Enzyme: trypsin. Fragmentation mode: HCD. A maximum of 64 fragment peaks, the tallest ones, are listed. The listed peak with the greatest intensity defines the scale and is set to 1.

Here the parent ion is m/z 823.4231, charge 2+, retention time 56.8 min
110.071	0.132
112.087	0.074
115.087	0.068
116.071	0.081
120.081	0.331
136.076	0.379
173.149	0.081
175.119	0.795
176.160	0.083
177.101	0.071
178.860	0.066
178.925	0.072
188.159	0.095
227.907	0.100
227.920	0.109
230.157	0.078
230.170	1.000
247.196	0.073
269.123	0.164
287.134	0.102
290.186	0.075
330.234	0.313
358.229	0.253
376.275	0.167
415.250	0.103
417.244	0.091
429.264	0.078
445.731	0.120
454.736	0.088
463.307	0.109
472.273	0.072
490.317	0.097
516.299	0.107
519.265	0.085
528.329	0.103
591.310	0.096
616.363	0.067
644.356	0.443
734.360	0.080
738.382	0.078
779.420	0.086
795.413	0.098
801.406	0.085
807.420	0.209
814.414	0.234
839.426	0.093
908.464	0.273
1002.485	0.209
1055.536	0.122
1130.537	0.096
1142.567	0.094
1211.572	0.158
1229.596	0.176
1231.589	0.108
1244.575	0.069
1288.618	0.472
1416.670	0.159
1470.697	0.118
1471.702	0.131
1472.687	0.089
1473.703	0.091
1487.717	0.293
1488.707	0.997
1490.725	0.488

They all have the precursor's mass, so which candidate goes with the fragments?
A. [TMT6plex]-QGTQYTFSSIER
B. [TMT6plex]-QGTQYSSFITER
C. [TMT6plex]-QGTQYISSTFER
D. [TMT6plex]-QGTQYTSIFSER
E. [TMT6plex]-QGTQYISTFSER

A; [TMT6plex]-QGTQYTFSSIER. Count of matched b and y ions: 18 for A, 12 for B, 12 for C, 14 for D and 12 for E.

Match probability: 0.99
Peak identities: 175.119 y1 | 417.244 y3 | 591.310 y5 | 738.382 y6 | 839.426 y7 | 1002.485 y8 | 1130.537 y9 | 1231.589 y10 | 1288.618 y11 | 358.229 b1 | 415.250 b2 | 516.299 b3 | 644.356 b4 | 807.420 b5 | 908.464 b6 | 1055.536 b7 | 1142.567 b8 | 1229.596 b9 | 287.134 y2-NH3 | 330.234 a1 | 616.363 a4 | 779.420 a5 | 814.414 p-H2O(2+) | 112.087 imm R-NH3 | 120.081 imm F | 136.076 imm Y | 230.170 tag ion